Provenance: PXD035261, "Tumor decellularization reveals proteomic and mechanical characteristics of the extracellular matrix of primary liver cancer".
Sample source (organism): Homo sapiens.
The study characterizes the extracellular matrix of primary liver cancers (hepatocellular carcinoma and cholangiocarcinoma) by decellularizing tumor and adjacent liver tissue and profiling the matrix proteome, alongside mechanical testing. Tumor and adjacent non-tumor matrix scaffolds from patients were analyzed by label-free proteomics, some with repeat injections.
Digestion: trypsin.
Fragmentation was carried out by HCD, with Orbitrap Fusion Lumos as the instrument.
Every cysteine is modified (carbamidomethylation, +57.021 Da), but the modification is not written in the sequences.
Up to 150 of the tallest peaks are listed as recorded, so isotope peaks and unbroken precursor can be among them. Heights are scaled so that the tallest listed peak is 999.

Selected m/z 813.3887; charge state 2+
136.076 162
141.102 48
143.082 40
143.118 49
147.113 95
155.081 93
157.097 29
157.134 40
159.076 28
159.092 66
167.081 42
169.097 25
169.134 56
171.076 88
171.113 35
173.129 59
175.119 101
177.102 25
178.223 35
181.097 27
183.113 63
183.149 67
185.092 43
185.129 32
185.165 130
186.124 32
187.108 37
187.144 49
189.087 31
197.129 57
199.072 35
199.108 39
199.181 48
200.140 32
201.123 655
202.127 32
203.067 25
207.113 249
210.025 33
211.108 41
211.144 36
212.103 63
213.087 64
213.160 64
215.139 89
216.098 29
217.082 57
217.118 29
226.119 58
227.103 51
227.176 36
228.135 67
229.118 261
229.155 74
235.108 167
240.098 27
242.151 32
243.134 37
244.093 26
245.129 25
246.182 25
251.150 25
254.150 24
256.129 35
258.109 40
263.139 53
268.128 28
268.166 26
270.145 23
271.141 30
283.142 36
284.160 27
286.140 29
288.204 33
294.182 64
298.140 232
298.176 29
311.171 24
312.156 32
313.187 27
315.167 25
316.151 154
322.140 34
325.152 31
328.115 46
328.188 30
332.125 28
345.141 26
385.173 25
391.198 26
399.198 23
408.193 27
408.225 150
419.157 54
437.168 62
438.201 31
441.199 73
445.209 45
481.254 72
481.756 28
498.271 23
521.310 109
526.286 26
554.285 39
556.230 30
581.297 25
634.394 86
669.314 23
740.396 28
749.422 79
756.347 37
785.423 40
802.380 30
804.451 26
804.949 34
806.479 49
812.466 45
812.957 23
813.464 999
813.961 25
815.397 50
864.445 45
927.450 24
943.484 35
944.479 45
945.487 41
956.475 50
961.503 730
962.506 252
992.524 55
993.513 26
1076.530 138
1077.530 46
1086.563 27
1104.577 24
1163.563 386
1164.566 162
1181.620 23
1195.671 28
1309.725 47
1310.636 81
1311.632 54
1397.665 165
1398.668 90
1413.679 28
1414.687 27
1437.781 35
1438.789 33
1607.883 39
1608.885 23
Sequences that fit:
* DISFSDPDDLLNFK | firm
Modifications: none
Elemental formula: C73H108N16O26
Precursor error: +0.5 ppm
Backbone bonds with an ion: 12 of 13
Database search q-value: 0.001
Source protein: NEDD8-conjugating enzyme Ubc12 (UBE2M, P61081)
Organism: Homo sapiens
Observed mass: 1624.763 Da
Specificity: one end was not made by the enzyme
Identified fragments:
m/z 147.113: y1
m/z 294.182: y2
m/z 408.225: y3
m/z 521.310: y4
m/z 634.394: y5
m/z 749.422: y6
m/z 864.445: y7
m/z 961.503: y8
m/z 481.254: y8^2
m/z 1076.530: y9
m/z 1163.563: y10
m/z 1310.636: y11
m/z 1397.665: y12
m/z 229.118: b2
m/z 316.151: b3
m/z 391.198: y3-NH3
m/z 943.484: y8-H2O
m/z 944.479: y8-NH3
m/z 211.108: b2-H2O
m/z 298.140: b3-H2O
m/z 445.209: b4-H2O
m/z 201.123: a2
m/z 185.092: internal DP-CO
m/z 199.181: internal LL-CO
m/z 200.140: internal LN-CO
m/z 203.067: internal SD
m/z 207.113: internal SF-CO
m/z 213.087: internal DP
m/z 227.176: internal LL
m/z 228.135: internal LN
m/z 235.108: internal SF
m/z 322.140: internal SFS
m/z 328.115: internal DPD
m/z 437.168: internal SFSD
m/z 441.199: internal PDDL
m/z 554.285: internal PDDLL
m/z 202.127: a2 iso1
m/z 481.756: y8^2 iso1
m/z 945.487: y8-NH3 iso1
m/z 962.506: y8 iso1
m/z 1077.530: y9 iso1
m/z 1164.566: y10 iso1
m/z 1311.632: y11 iso1
m/z 1398.668: y12 iso1